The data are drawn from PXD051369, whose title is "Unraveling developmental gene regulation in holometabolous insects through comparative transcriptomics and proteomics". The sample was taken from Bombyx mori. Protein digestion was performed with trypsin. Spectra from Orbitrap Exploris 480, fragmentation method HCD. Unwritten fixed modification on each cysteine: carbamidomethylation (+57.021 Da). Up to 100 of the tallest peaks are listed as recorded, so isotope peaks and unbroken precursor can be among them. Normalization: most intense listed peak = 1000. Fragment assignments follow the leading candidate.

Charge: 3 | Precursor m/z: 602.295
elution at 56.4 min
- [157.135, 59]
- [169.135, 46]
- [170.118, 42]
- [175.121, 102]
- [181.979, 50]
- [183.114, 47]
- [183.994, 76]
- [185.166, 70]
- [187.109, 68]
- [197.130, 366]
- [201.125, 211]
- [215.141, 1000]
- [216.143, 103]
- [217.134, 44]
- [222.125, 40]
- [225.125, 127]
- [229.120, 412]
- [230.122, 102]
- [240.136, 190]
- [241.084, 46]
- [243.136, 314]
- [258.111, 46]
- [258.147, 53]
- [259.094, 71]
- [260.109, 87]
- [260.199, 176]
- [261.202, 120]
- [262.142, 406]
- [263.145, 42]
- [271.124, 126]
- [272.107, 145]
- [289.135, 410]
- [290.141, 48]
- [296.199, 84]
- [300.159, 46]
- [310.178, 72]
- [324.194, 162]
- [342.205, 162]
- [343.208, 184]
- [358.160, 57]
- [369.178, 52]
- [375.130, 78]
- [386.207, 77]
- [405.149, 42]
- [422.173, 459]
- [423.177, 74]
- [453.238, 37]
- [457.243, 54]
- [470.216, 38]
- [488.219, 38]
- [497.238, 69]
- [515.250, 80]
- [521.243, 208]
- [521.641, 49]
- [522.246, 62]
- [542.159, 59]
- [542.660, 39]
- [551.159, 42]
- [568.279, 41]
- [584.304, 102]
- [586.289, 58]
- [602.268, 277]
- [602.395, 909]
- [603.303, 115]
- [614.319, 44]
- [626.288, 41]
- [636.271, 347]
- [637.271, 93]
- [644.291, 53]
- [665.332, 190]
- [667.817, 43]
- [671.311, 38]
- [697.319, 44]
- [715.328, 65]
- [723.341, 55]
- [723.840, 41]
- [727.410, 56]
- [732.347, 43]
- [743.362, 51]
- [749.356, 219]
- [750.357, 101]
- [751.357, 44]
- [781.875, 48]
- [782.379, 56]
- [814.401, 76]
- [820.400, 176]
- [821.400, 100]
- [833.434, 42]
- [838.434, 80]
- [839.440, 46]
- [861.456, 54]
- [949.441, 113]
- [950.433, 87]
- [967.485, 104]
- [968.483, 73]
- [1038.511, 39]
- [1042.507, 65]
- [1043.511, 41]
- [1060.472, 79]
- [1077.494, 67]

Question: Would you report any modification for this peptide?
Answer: No, none to report.

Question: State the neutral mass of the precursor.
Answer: Computed: 1803.863 Da. Method: (m/z − 1.00728) × 3.

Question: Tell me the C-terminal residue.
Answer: D = aspartate.

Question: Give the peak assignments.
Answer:
262.142	y2
422.173	y3
521.243	y4
636.271	y5
749.356	y6
820.400	y7
949.441	y8
1077.494	y9
667.817	y11++
732.347	y12++
781.875	y13++
243.136	b2
342.205	b3
405.149	y3-NH3
1060.472	y9-NH3
723.341	y12-H2O++
225.125	b2-H2O
324.194	b3-H2O
453.238	b4-H2O
838.434	b7-H2O
967.485	b8-H2O
1038.511	b9-H2O
215.141	a2
201.125	int(VE-CO)
229.120	int(VE)
240.136	int(EK-H2O)
241.084	int(EE-H2O)
258.111	int(QE)
258.147	int(EK)
259.094	int(EE)
260.109	int(VC)
289.135	int(CK)
300.159	int(ALD)
386.207	int(EKQ)
457.243	int(KQEA)
488.219	int(LDVC)
515.250	int(EEKQ)
216.143	a2 isotope
230.122	int(VE) isotope
263.145	y2 isotope
290.141	int(CK) isotope
423.177	y3 isotope
522.246	y4 isotope
637.271	y5 isotope
723.840	y12-H2O++ isotope
750.357	y6 isotope
751.357	y6 2nd isotope
782.379	y13++ isotope
821.400	y7 isotope
839.440	b7-H2O isotope
968.483	b8-H2O isotope

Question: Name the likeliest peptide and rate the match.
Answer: ELVEEKQEALDVCKD - confident

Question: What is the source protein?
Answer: Malate dehydrogenase (692952, A0A8R2C7F7), residues 340 to 354.

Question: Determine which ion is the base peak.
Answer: The identity of the m/z 215.141 peak is a2: the first 2 residues (EL), charge 1+, minus CO.

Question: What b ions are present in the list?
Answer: b2 and b3.

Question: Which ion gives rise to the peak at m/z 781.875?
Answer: Ion y13++ is the peak at m/z 781.875: the last 13 residues (VEEKQEALDVCKD), charge 2+.